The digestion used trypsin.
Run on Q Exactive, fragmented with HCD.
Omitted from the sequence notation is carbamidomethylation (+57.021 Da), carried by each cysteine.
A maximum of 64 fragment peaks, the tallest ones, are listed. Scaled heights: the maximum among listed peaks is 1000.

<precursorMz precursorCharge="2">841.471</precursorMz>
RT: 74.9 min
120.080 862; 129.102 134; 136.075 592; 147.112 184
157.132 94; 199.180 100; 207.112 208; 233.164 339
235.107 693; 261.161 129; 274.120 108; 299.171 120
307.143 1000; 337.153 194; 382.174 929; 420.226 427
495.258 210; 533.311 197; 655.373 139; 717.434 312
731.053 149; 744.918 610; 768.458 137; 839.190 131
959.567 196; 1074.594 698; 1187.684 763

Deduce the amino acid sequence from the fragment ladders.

The precursor sits at m/z 841.471 with charge 2+, so the neutral mass is 1680.927 Da.

y series, C-terminal residue first, counted from water plus a proton (19.018):
y1 147.112: +128.094 = K
y2 307.143: +160.031 = C(+57.02)
y3 420.226: +113.083 = L/I
y4 533.311: +113.085 = L/I
y6 717.434: +184.123 = maybe A + L/I; order not shown
y(n) 959.567: +242.133 = maybe E + L/I, or K + N; order not shown
y(n) 1074.594: +115.027 = D
y(n) 1187.684: +113.090 = L/I
MH+ minus the last y ion: 494.25 = residues left unassigned

From a start of one proton (1.007), the b ions read from the N-terminal end:
b2 235.107: +234.100 = maybe A + Y, or F + S, or H + P; order not shown
b3 382.174: +147.067 = F
b4 495.258: +113.084 = L/I

Partial sequence: <gap 234.100>FLLD<gap 242.133><gap 184.123>LLCK. L = Leu or Ile.

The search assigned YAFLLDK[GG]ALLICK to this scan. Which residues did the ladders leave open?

The gap of 234.100 is YA, calculated 234.100.
The gap of 242.133 is K[GG], calculated 242.138.
The gap of 184.123 is AL, calculated 184.121.
The peptide's calculated mass is 1680.927 Da.

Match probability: 99%
What each peak is: {"imm F": 120.080, "y1-H2O": 129.102, "imm Y": 136.075, "y1": 147.112, "a2": 207.112, "internal FL-CO": 233.164, "b2": 235.107, "internal FL": 261.161, "internal IC": 274.120, "y2": 307.143, "b3": 382.174, "y3": 420.226, "b4": 495.258, "y4": 533.311, "y6": 717.434, "y7": 959.567, "y8": 1074.594, "y9": 1187.684}